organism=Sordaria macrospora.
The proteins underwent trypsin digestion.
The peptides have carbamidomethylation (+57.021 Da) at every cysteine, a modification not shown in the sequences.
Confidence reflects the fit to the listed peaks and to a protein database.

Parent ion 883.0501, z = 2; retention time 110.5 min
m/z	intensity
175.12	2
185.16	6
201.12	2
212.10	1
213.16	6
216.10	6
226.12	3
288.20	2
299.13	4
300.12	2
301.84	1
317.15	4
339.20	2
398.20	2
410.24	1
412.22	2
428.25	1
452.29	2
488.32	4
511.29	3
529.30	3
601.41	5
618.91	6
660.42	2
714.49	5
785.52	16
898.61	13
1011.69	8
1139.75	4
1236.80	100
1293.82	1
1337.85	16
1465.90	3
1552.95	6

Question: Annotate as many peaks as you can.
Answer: 175.12 [y1] | 185.16 [a2] | 201.12 [internal LS] | 213.16 [b2] | 216.10 [internal SQ] | 226.12 [internal PQ] | 288.20 [y2] | 299.13 [internal SQT-H2O] | 317.15 [internal SQT] | 339.20 [internal PQL] | 410.24 [b4-H2O] | 428.25 [b4] | 452.29 [internal PQLI] | 488.32 [y4] | 511.29 [b5-H2O] | 529.30 [b5] | 601.41 [y5] | 618.91 [y11^2] | 660.42 [y12-H2O^2] | 714.49 [y6] | 785.52 [y7] | 898.61 [y8] | 1011.69 [y9] | 1139.75 [y10] | 1236.80 [y11] | 1337.85 [y12] | 1552.95 [y14]

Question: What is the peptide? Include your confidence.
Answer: VLSQTPQLIALLSIIR
Certainty: 0.99

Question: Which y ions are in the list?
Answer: y1, y2, y4, y5, y6, y7, y8, y9, y10, y11, y12 and y14.

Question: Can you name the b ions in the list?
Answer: b2, b4 and b5.

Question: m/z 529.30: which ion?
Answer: m/z 529.30 corresponds to b5, i.e. the first 5 residues (VLSQT), charge 1+.